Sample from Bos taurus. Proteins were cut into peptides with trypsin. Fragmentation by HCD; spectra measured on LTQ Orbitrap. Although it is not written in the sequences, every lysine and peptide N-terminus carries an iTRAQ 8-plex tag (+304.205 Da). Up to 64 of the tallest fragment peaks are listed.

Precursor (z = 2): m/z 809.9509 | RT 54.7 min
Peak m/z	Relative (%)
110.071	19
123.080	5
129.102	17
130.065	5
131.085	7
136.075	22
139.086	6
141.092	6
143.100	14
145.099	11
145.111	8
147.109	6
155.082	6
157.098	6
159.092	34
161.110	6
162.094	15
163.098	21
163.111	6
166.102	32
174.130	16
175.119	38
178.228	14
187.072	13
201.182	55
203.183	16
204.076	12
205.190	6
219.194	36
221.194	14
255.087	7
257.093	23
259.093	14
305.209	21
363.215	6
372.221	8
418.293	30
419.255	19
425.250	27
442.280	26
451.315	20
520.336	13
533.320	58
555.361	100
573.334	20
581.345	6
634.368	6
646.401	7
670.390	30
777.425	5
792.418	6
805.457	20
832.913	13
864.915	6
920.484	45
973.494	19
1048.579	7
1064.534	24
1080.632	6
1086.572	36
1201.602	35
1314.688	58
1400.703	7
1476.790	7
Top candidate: LN[+0.9840]ISTDDLPGLR (99%)
Molecular formula: C63[13C]7H119N18[15N]O24 | Theoretical neutral mass: 1617.8881 Da | Cleavages seen: 7 of 11 | Observed mass: 1617.887 Da
Interpreted peaks:
int. PG 155.082
y1 175.119
tag ion 305.209
b1 418.293
y4-NH3 425.250
y4 442.280
b2 533.320
y5 555.361
b3 646.401
y6 670.390
y9 973.494
b7 1064.534
y10 1086.572
y11 1201.602
b10-NH3 1314.688